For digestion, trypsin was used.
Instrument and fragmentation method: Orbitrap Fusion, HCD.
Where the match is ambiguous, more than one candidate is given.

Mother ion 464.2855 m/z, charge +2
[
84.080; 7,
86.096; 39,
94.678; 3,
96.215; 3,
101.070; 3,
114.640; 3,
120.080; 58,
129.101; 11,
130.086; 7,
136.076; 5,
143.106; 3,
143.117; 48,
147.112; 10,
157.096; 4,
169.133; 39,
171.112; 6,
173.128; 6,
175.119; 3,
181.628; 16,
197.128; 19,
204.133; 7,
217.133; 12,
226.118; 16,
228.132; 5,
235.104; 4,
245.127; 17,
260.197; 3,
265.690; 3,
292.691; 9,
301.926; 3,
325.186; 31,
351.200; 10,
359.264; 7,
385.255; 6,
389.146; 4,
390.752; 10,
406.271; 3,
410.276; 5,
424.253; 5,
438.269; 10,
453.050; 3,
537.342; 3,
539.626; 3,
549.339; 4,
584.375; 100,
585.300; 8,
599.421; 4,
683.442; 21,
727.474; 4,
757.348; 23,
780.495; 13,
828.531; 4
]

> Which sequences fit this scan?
{"FPVPQVIK": 0.99}

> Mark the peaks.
[(584.375, "y5"), (120.080, "imm(F)"), (169.133, "int(PV-CO)"), (86.096, "imm(L/I)"), (325.186, "int(VPQ)"), (683.442, "y6"), (197.128, "int(PV)"), (245.127, "b2"), (226.118, "int(PQ)"), (780.495, "y7"), (217.133, "a2"), (129.101, "y1-H2O"), (147.112, "y1"), (438.269, "int(PQVI)"), (390.752, "y7^2+"), (292.691, "y5^2+"), (84.080, "imm(K-NH3)"), (359.264, "y3"), (130.086, "y1-NH3"), (424.253, "int(VPQV)"), (228.132, "int(QV)"), (260.197, "y2"), (101.070, "imm(Q)")]

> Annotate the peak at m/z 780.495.
mz=780.495; ion=y7; description=the last 7 residues (PVPQVIK), charge 1+

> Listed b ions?
b2.

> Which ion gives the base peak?
The signal at m/z 584.375 corresponds to y5, namely the last 5 residues (PQVIK), charge 1+.

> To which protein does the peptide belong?
Linoleate 9S-lipoxygenase 1 (LOX1, Q06327), residues 347 to 354; the same sequence is also encoded elsewhere (other genes: 2).